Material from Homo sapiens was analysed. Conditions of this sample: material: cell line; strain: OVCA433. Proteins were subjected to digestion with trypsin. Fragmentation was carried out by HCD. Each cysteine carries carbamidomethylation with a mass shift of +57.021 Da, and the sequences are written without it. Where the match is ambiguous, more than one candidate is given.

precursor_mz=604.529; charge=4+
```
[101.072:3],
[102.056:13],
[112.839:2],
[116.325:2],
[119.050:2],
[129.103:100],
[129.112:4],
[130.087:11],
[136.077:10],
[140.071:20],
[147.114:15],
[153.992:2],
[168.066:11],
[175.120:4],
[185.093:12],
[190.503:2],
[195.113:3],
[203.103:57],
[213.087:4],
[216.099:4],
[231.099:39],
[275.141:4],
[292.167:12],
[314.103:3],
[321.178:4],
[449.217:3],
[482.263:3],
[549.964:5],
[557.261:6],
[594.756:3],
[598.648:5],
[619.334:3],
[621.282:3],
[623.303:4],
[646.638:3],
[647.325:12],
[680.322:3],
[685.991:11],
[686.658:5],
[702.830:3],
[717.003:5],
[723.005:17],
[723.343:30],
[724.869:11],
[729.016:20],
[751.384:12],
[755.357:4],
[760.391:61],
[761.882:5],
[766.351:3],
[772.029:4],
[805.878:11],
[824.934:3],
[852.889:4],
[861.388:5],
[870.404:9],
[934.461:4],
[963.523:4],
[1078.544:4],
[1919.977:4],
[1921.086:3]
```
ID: TEETSKETSESQDSEKENTKK [fairly confident, 90%]
Modifications: none; Intensity explained: 54%; Cleavages seen: 12 of 20; Precursor neutral mass: 2414.087 Da
Peak annotations: 101.072: imm. Q; 102.056: imm. E; 129.103: y1-18; 130.087: y1-17; 147.114: y1; 203.103: a2; 213.087: b2-18; 231.099: b2; 482.263: y8^2+; 619.334: y5; 623.303: y16^3+; 647.325: y11^2+; 685.991: y18^3+; 702.830: y12-18^2+; 729.016: y19^3+; 755.357: y13^2+; 772.029: y20^3+; 805.878: y14^2+; 861.388: y15-18^2+; 870.404: y15^2+; 934.461: y16^2+; 963.523: y8; 1078.544: y9